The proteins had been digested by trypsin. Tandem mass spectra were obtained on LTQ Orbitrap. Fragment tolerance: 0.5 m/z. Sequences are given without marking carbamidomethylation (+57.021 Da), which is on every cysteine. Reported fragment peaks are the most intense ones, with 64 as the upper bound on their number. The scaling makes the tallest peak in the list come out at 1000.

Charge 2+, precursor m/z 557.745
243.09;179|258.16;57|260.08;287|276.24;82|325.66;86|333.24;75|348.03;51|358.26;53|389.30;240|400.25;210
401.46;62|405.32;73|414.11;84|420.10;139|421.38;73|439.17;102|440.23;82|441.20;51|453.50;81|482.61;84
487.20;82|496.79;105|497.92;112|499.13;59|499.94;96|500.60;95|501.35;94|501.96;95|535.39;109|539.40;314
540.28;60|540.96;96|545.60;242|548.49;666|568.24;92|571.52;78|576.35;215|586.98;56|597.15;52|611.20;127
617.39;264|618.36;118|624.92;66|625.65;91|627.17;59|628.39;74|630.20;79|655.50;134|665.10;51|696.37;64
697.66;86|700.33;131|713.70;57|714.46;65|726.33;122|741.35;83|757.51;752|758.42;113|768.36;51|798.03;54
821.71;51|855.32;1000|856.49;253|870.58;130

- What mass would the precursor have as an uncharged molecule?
  1113.475 Da, which is the difference m/z − 1.00728 multiplied by 2.

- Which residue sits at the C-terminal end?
  K, that is, lysine.

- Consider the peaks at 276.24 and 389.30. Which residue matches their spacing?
  The separation is 113.06, consistent with leucine or isoleucine (L/I) at residue mass 113.08.

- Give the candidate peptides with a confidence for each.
  VCGT[+79.9663]IDIEK
Assignment confidence: 99%

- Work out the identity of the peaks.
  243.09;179 [none]|258.16;57 [y2-18]|260.08;287 [b2]|276.24;82 [y2]|325.66;86 [none]|333.24;75 [none]|348.03;51 [none]|358.26;53 [none]|389.30;240 [y3]|400.25;210 [none]
401.46;62 [none]|405.32;73 [none]|414.11;84 [none]|420.10;139 [none]|421.38;73 [none]|439.17;102 [none]|440.23;82 [none]|441.20;51 [none]|453.50;81 [none]|482.61;84 [none]
487.20;82 [y4-17]|496.79;105 [none]|497.92;112 [none]|499.13;59 [none]|499.94;96 [none]|500.60;95 [none]|501.35;94 [none]|501.96;95 [none]|535.39;109 [none]|539.40;314 [none]
540.28;60 [none]|540.96;96 [none]|545.60;242 [none]|548.49;666 [precursor-18^2]|568.24;92 [none]|571.52;78 [none]|576.35;215 [none]|586.98;56 [none]|597.15;52 [none]|611.20;127 [b5]
617.39;264 [y5]|618.36;118 [y5+i]|624.92;66 [none]|625.65;91 [none]|627.17;59 [none]|628.39;74 [b6-98]|630.20;79 [none]|655.50;134 [none]|665.10;51 [none]|696.37;64 [none]
697.66;86 [none]|700.33;131 [y6-98]|713.70;57 [none]|714.46;65 [none]|726.33;122 [b6]|741.35;83 [b7-98]|757.51;752 [y7-98]|758.42;113 [y7-98+i]|768.36;51 [none]|798.03;54 [none]
821.71;51 [none]|855.32;1000 [y7]|856.49;253 [y7+i]|870.58;130 [none]

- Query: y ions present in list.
  y2, y3, y5 and y7.